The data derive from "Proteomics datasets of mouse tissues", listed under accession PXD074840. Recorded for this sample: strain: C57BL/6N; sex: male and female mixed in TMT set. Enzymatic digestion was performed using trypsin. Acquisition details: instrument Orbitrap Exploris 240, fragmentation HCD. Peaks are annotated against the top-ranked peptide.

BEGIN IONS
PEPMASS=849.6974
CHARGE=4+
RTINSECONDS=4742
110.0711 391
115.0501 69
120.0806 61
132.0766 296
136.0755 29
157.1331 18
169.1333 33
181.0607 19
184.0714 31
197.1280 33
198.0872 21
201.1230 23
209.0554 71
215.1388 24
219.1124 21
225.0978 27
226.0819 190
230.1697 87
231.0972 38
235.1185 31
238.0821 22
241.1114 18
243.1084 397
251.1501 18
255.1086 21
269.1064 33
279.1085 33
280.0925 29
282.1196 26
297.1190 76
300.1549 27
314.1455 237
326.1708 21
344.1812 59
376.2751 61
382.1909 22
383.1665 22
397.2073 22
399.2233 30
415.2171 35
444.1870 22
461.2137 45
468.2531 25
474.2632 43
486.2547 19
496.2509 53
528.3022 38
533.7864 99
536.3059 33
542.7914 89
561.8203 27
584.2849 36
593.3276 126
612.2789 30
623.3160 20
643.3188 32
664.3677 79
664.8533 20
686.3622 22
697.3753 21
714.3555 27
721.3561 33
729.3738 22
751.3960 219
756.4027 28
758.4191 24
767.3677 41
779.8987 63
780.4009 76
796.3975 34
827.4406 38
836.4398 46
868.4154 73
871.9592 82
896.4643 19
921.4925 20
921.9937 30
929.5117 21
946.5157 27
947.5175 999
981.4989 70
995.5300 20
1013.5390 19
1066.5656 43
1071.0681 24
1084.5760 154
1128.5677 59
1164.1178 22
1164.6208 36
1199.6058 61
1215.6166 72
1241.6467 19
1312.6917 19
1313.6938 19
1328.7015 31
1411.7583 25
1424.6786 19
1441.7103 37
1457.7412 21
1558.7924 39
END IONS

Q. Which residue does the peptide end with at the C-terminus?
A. K, lysine.

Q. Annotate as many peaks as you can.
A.
376.2751	y1
536.3059	y2
593.3276	y3
664.3677	y4
751.3960	y5
947.5175	y7
474.2632	y7(2+)
1084.5760	y8
542.7914	y8(2+)
1215.6166	y9
1328.7015	y10
664.8533	y10(2+)
1457.7412	y11
729.3738	y11(2+)
1558.7924	y12
779.8987	y12(2+)
836.4398	y13(2+)
871.9592	y14(2+)
921.4925	y15(2+)
1071.0681	y18(2+)
1164.1178	y20(2+)
243.1084	b2
314.1455	b3
461.2137	b4
1441.7103	b14
721.3561	b14(2+)
827.4406	b16(2+)
929.5117	y7-H2O
1066.5656	y8-H2O
533.7864	y8-H2O(2+)
225.0978	b2-H2O
226.0819	b2-NH3
297.1190	b3-NH3
444.1870	b4-NH3
714.3555	b7-H2O
1424.6786	b14-NH3
169.1333	internal PV-CO
197.1280	internal PV
201.1230	internal IS
215.1388	internal LT
219.1124	internal AF
231.0972	internal TE
235.1185	internal HP
241.1114	internal MH-CO
251.1501	internal HI
269.1064	internal MH
282.1196	internal GSH
300.1549	internal ADL
326.1708	internal ITE-H2O
344.1812	internal ITE
382.1909	internal LMH
383.1665	internal TGSH
399.2233	internal VADL
415.2171	internal AITE
110.0711	H immonium
120.0806	F immonium
230.1697	tag ion
780.4009	y12(2+)+i
921.9937	y15(2+)+i
1164.6208	y20(2+)+i

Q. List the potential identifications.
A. NQAFLTGSHISVADLVAITELMHPVSAGC(+57.02)K(+229.16) (0.99)

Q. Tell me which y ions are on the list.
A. y1, y2, y3, y4, y5, y7, y8, y9, y10, y11, y12, y13, y14, y15, y18 and y20.

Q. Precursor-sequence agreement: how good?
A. A theoretical m/z of 849.6968 puts the error at +0.7 ppm.